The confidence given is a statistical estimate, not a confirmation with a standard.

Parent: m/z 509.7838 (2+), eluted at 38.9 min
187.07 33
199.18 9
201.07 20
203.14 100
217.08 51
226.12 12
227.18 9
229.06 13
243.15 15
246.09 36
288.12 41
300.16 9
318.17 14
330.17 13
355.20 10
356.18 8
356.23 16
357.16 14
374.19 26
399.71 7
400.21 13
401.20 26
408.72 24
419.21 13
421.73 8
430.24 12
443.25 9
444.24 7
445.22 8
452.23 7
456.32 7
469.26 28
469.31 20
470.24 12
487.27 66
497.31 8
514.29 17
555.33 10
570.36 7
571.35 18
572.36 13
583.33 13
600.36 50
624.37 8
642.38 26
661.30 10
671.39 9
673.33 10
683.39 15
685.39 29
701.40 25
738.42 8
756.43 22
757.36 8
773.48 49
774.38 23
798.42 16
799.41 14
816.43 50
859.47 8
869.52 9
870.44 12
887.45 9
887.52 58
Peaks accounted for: y2 +AL = 203.14, y3 +D = 318.17, y4 +T = 419.21, y7 +KLL = 773.48, y8 +N = 887.52, b2 +MN = 246.09, b3 +K = 374.19, b4 +L = 487.27, b5 +L = 600.36, b6 +T = 701.40, b7 +D = 816.43, b7^2 = 408.72, b8^2 +A = 444.24, y3-18 = 300.16, y4-18 = 401.20, y5-18 = 514.29, y8-18 = 869.52, b2-17 = 229.06, b3-18 = 356.18, b3-17 = 357.16, b4-18 = 469.26, b4-17 = 470.24, b5-17 = 583.33, b6-18 = 683.39, b7-18 = 798.42, b7-17 = 799.41, b7-18^2 = 399.71, b7-17^2 = 400.21, b8-17 = 870.44, a5 = 572.36, int(DA) = 187.07, int(LL-28) = 199.18, int(TD) = 217.08, int(LL) = 227.18, int(NK) = 243.15, int(TDA) = 288.12, int(LTD) = 330.17, int(NKL) = 356.23, int(LLTD) = 443.25, int(KLLT) = 456.32, int(NKLL) = 469.31
Putative peptide: MNKLLTDAL, probability 0.99
Precursor error: +0.2 ppm | Explained intensity: 77% | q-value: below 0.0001 | From protein: ATP synthase subunit 5, mitochondrial (CTHT_0005850, G0RY90) | Taxon: Chaetomium thermophilum

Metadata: The sample originates from Thermochaetoides thermophila. Protease for the digest: trypsin. The instrument was Orbitrap Fusion Lumos, and the fragmentation method was HCD.